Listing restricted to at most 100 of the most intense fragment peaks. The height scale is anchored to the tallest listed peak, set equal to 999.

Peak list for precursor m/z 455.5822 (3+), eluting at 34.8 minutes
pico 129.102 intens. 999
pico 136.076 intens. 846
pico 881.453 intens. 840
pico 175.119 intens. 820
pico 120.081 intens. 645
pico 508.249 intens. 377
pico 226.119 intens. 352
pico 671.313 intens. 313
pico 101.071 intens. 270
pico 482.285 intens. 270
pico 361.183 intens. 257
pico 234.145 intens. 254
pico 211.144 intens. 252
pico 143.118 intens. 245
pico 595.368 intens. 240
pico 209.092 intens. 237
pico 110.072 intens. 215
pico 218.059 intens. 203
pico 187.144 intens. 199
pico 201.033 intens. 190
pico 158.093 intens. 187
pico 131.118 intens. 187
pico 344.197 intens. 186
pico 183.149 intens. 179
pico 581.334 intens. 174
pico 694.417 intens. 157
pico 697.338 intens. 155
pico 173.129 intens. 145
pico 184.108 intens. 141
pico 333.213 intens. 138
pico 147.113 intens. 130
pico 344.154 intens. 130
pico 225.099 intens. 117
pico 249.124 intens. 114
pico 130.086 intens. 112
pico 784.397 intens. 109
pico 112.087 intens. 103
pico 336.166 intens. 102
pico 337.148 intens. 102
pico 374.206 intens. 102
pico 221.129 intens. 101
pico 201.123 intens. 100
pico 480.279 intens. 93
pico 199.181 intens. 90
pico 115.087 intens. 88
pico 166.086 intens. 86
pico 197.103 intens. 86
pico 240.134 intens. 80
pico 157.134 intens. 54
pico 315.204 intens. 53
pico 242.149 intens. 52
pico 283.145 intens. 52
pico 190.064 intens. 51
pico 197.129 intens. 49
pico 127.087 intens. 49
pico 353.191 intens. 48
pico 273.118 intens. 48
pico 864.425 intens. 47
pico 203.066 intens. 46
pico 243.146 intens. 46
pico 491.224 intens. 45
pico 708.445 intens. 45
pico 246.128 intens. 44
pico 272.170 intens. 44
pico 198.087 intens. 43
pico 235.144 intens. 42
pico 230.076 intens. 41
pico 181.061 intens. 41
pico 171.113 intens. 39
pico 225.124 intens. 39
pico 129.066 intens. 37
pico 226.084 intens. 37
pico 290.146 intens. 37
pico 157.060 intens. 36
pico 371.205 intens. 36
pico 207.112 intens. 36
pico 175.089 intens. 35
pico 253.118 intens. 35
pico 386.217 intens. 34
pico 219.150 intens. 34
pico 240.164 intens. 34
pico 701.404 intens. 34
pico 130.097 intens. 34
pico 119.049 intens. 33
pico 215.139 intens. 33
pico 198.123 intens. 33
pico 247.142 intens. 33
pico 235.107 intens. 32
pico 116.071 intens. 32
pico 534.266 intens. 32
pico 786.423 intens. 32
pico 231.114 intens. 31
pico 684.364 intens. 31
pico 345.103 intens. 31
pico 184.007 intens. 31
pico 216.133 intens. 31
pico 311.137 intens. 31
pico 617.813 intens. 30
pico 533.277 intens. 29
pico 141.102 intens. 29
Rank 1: IQNKPLYFADR
ID confidence: confident, 99%
Calculated mass: 1363.7248 Da
Precursor error: -0.0 ppm
Intensity explained: 43%
Cleavages seen: 8 of 10
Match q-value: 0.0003
Protein match: Annexin A2 (ANXA2, P07355)
Protein's organism: Homo sapiens
Order not shown by the fragments: I1-Q2, N3-K4
Fragment assignments:
imm Q	101.071
imm R-NH3	112.087
imm F	120.081
imm Y	136.076
y1-NH3	158.093
y1	175.119
b2-NH3	225.124
b2	242.149
y2-NH3	273.118
y2	290.146
y5^2	336.166
y3-NH3	344.154
y3	361.183
internal-QNK	371.205
internal-PLY	374.206
y4-NH3	491.224
y4	508.249
b5	581.334
y10-NH3^2	617.813
y5	671.313
b6	694.417
y6	784.397
y7-NH3	864.425
y7	881.453

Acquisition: Species: Homo sapiens. Recorded for this sample: material: skin, inner arm (sun-protected); extract: cellular fraction (NaCl/CHAPS). Proteolytic enzyme: trypsin. MS instrument: LTQ Orbitrap Velos.